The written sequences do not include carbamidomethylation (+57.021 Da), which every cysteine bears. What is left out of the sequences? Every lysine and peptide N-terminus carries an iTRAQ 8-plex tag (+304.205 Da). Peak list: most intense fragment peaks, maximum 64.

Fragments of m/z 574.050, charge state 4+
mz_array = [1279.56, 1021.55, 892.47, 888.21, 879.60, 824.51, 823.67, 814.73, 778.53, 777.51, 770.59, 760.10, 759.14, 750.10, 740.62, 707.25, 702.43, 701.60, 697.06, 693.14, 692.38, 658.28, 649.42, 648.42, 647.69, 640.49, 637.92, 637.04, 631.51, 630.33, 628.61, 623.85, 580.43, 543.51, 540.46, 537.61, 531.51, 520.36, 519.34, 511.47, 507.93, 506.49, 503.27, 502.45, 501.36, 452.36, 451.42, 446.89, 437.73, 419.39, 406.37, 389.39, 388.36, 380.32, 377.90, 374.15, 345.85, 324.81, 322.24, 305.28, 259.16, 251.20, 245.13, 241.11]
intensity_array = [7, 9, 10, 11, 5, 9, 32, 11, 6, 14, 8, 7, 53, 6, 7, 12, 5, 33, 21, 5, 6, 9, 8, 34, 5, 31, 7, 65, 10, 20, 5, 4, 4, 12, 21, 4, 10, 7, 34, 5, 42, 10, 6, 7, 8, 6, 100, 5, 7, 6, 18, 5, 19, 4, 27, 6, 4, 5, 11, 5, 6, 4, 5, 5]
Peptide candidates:
- TLEEDEEELFKM(ox)R	confident
Modifications: oxidation on M12
Calculated monoisotopic mass: 2292.1769 Da
Matched intensity: 70%
Cleavages seen: 10 of 12
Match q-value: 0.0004
Fragment ions:
322.24 y2
377.90 y3++
451.42 y4++
507.93 y5++
637.04 y7++
701.60 y8++
759.14 y9++
506.49 y9+++
823.67 y10++
888.21 y11++
406.37 b1
519.34 b2
648.42 b3
777.51 b4
892.47 b5
1021.55 b6
511.47 b6++
1279.56 b8
640.49 b8++
697.06 b9++
770.59 b10++
692.38 y8-H2O++
501.36 b2-H2O
630.33 y12+++ or b3-H2O
520.36 b2 M+1
649.42 b3 M+1
778.53 b4 M+1

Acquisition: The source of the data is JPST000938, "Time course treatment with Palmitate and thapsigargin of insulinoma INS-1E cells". The sample comes from Rattus rattus. Conditions of this sample: material: INS-1E insulinoma cells; strain: INS-1E. The digestion used trypsin. MS2 spectra: CID, acquired on LTQ Orbitrap Velos. Expect fragment mass errors of up to 0.5 m/z.